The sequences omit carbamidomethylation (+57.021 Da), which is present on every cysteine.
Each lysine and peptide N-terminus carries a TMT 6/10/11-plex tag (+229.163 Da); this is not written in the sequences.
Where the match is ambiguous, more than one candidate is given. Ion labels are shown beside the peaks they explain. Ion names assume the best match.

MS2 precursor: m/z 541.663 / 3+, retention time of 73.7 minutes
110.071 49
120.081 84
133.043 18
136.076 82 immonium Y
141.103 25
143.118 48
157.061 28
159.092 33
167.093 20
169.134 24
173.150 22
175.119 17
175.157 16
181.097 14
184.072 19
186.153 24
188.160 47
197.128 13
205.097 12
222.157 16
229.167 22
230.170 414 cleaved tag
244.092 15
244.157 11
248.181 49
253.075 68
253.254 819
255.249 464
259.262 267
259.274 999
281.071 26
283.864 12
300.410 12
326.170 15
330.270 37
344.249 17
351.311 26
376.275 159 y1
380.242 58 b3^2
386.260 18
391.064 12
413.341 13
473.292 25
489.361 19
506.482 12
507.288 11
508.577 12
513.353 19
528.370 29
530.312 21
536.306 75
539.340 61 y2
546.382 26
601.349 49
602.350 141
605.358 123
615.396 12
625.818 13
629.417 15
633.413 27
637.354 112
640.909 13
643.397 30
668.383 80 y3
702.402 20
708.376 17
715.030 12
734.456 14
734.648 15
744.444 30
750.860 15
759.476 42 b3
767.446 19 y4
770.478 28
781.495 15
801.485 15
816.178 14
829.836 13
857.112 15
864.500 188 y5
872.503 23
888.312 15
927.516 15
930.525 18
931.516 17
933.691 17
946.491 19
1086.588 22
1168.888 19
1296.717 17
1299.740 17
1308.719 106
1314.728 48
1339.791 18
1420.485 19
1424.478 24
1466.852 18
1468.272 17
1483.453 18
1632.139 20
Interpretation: GKDPVEYK
How sure: 90%
Could also be: -
Mods: only the fixed ones | Bond coverage: 5 of 7 | Taxon: Mytilus galloprovincialis | Measured neutral mass: 1621.967 Da

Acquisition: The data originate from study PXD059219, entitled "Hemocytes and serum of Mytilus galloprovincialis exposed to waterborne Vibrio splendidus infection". Species sampled: Mytilus galloprovincialis. Sample details: run type: fraction series; material: hemocytes; tmt mix: 5 control and 5 Vibrio splendidus infected pools; fraction: high pH fraction 5. The digestion used trypsin. The peptides were measured on LTQ Orbitrap Elite.